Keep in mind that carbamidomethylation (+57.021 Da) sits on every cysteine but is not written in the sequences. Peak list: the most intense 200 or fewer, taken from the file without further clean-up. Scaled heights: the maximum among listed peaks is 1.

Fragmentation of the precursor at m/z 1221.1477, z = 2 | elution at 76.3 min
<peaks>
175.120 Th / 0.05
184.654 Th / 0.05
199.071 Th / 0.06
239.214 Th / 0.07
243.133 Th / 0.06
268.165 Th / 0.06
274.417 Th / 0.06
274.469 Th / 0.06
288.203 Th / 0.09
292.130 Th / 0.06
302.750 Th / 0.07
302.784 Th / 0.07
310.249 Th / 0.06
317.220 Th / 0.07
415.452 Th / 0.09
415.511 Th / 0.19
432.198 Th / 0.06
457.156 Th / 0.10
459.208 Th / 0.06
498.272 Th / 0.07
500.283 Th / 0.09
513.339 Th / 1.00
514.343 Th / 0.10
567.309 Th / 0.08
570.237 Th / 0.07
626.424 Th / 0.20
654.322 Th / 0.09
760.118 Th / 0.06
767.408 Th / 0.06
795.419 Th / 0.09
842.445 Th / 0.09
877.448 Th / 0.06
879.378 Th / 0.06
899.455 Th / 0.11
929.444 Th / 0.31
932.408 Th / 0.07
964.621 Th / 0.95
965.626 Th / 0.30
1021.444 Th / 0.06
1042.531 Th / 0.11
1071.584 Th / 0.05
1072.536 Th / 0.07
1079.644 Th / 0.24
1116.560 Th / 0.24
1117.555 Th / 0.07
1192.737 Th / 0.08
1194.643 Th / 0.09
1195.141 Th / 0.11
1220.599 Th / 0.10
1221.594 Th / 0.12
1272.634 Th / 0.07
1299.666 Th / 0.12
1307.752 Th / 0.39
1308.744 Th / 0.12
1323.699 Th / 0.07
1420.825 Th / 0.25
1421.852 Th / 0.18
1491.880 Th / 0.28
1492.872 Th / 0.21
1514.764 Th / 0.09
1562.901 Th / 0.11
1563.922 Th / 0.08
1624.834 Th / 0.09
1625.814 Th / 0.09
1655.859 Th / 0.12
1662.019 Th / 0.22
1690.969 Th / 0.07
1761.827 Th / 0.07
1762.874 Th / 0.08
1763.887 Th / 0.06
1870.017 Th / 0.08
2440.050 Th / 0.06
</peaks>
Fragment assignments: 513.339 (y5) | 964.621 (y9) | 1307.752 (y12) | 965.626 (y9 13C) | 1491.880 (y14) | 1420.825 (y13) | 1079.644 (y10) | 1492.872 (y14 13C) | 626.424 (y6) | 1562.901 (y15) | 514.343 (y5 13C) | 457.156 (b4-18) | 1192.737 (y11) | 570.237 (b5-18) | 932.408 (b8-18) | 317.220 (y3) | 1690.969 (y16) | 459.208 (int. SEEL) | 1021.444 (b9) | 292.130 (int. YQ) | 243.133 (int. EL) | 879.378 (b7) | 199.071 (b2-18) | 268.165 (int. PVA)
Best hit: ESEELYQAAIDIDPQLLPVAVK, very high, 99%
Molecular formula: C110H177N25O37
Intensity explained: 52%
Backbone bonds with an ion: 11 of 21
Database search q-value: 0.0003
Residues the ladder does not order: E1-Y6, P14-L16, P18-V19, A20-K22

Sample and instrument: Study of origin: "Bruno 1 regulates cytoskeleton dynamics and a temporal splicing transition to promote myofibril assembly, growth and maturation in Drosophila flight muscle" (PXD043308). Sampled organism(s): Drosophila melanogaster. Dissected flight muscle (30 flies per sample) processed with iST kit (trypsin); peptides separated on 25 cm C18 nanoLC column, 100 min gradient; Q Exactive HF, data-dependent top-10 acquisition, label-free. Recorded for this sample: material: flight muscle. Digested with trypsin. Precursors were fragmented using HCD; instrument: Q Exactive HF.